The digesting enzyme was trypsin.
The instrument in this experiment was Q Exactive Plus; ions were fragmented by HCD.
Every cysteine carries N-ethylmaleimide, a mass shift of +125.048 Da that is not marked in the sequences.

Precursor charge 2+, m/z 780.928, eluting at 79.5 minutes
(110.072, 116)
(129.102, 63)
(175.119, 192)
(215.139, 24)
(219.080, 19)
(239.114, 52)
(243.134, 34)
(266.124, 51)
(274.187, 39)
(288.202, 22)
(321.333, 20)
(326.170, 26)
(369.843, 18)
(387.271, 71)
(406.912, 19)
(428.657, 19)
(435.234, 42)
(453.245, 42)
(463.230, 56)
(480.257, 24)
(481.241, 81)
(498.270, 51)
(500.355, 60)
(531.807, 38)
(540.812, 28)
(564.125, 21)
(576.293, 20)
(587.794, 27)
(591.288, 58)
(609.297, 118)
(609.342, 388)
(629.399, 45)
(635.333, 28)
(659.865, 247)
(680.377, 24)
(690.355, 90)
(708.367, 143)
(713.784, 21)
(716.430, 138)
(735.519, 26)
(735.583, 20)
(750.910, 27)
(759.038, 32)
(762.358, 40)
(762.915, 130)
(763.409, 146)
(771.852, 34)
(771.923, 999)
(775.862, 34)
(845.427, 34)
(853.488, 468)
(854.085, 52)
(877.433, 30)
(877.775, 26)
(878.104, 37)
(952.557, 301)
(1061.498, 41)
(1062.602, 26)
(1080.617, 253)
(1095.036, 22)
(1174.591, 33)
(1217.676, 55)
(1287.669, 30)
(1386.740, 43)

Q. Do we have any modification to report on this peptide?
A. No reportable modification.

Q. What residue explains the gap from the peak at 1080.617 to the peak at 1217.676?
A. The match is histidine (H): gap 137.059, residue mass 137.059.

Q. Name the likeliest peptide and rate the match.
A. ELTHQVHSEILVR
ID confidence: 99%

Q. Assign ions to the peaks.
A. imm(H) 110.072; y1+ 175.119; a2+ 215.139; int. TH 239.114; b2+ 243.134; int. HQ 266.124; y2+ 274.187; b3-H2O+ 326.170; y3+ 387.271; a4+ 453.245; b4-H2O+ 463.230; int. LTHQ 480.257; b4+ 481.241; y4+ 500.355; y9-H2O++ 531.807; y9++ 540.812; b10++ 587.794; b5-H2O+ 591.288; b5+ 609.297; y10++ 609.342; y5+ 629.399; b11-H2O++ 635.333; y11++ 659.865; a6+ 680.377; b6-H2O+ 690.355; b6+ 708.367; y6+ 716.430; precursor-H2O++ 771.923; b7+ 845.427; y7+ 853.488; y8+ 952.557; b9+ 1061.498; y9-H2O+ 1062.602; y9+ 1080.617; b10+ 1174.591; y10+ 1217.676; b11+ 1287.669; b12+ 1386.740